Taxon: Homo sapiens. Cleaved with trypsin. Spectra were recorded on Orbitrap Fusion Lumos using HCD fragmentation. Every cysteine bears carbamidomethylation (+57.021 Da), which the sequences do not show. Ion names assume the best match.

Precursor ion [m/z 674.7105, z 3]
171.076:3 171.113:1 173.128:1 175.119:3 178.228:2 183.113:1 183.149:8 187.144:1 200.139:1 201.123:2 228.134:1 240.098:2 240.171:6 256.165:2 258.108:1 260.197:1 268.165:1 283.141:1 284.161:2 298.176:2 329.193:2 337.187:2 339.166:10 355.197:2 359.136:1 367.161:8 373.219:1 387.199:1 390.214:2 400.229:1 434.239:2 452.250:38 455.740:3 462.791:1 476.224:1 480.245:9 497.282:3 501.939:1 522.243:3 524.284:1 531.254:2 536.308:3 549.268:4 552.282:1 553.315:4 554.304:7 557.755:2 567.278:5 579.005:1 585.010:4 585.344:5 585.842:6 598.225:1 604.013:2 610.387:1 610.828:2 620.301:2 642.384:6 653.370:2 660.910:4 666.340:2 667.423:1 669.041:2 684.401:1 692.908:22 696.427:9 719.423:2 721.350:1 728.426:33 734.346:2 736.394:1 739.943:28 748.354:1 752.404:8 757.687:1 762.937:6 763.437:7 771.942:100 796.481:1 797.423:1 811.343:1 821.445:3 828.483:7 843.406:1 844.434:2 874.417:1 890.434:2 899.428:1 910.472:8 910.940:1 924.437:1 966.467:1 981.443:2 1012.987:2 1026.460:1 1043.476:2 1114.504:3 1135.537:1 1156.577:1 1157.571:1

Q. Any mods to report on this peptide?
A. Yes. The peptide carries the following: cyclisation to pyroglutamate on the N-terminus and oxidation on M11.

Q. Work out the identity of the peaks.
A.
y14++: 771.94
a5: 452.25
y13++: 728.43
y14-CH4SO++: 739.94
y12++: 692.91
a4: 339.17
b5: 480.25
y13-CH4SO++: 696.43
b4: 367.16
y14-H2O++ M+1: 763.44
y15++: 828.48
y14-H2O++: 762.94
y11++: 642.38
y10++: 585.84
b6: 567.28
y16+++ M+1: 585.34
b6-H2O: 549.27
y16+++: 585.01
y12-CH4SO++: 660.91
y9++: 536.31
y1: 175.12
precursor-NH3+++: 669.04
internal-GPIS: 355.20
y13-H2O++: 719.42
internal-IS: 201.12
b7-H2O: 620.30
y3: 329.19
internal-PIS: 298.18
y17+++: 604.01
b8-H2O: 721.35
y6: 667.42
y15-CH4SO++: 796.48
internal-GPI: 268.17
y11-CH4SO++: 610.39
internal-IS-H2O: 183.11
y8++: 462.79
y12-NH3++: 684.40
internal-IS-CO: 173.13

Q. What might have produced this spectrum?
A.
* (pyro)-QTGPISATLVM(ox)TRPIKGPR [99%]